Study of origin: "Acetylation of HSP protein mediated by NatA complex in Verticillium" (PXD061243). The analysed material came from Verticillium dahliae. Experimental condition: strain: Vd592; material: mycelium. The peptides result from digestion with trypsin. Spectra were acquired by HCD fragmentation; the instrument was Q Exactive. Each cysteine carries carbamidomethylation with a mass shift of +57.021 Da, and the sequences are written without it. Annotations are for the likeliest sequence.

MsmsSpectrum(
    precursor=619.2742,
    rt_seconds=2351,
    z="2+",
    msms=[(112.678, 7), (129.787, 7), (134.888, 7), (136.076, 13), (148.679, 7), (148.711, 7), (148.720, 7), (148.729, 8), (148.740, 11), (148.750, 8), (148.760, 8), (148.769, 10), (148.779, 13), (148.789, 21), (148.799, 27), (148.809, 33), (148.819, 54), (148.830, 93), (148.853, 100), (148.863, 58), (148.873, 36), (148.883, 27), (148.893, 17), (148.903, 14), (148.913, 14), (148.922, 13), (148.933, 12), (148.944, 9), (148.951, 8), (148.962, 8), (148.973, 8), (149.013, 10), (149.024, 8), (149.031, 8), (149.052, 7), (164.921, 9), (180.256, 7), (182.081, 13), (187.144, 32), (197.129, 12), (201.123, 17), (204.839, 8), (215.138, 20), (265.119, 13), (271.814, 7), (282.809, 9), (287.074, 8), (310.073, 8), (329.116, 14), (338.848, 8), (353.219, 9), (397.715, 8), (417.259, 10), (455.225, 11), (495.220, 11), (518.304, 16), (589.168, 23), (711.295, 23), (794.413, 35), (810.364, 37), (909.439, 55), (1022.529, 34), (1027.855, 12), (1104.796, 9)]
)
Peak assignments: b8 909.439; b7 810.364; b6 711.295; a2 201.123; y2 329.116; immonium Y 136.076; y2-CH4SO 265.119; y1 182.081; b8++ 455.225; b4 495.220
Ranked matches:
1. DIEHSEVVM(+15.99)Y - 99%
Mods: oxidation on M9; Calculated mass: 1236.5333 Da; Share of listed intensity explained: 18%; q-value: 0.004; Termini: one end was not made by the enzyme; Stretches of unproven order: D1-H4, S5-E6